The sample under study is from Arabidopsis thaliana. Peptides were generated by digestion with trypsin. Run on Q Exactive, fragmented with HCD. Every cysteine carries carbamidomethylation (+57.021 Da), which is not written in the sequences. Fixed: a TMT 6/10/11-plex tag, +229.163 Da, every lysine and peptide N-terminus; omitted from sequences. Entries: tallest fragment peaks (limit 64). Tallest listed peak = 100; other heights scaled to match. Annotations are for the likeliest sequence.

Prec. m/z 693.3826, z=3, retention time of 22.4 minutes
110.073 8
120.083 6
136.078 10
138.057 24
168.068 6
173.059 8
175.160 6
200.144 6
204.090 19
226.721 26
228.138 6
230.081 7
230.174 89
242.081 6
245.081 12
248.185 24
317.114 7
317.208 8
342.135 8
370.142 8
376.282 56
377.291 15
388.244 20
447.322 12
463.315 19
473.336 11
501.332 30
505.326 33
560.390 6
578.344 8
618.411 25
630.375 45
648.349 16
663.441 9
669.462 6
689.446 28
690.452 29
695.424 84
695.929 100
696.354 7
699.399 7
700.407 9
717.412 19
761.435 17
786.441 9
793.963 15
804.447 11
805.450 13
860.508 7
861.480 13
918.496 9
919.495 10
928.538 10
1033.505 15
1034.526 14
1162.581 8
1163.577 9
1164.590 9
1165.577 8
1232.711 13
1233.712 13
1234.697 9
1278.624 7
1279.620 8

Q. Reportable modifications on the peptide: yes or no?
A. None.

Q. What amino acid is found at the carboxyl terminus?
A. Lysine (K).

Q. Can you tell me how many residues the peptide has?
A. 16 residues.

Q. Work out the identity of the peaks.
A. {"cleaved tag": 230.174, "y1": 376.282, "b4": 630.375, "y2": 505.326, "b3": 501.332, "y4": 689.446, "y3": 618.411, "b2": 388.244, "b5": 717.412, "b9": 1033.505, "y1 iso1": 377.291, "b7": 861.480, "a3": 473.336, "b6": 804.447, "b8 iso1": 919.495, "b8": 918.496, "b6-H2O": 786.441, "b10 iso2": 1164.590, "b10 iso1": 1163.577, "b10": 1162.581, "b10 iso3": 1165.577, "b1": 317.208, "int GGD": 230.081, "b5-H2O": 699.399, "int SGGD": 317.114}

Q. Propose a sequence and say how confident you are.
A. SAIESSGGDENLALEK
ID confidence: 0.99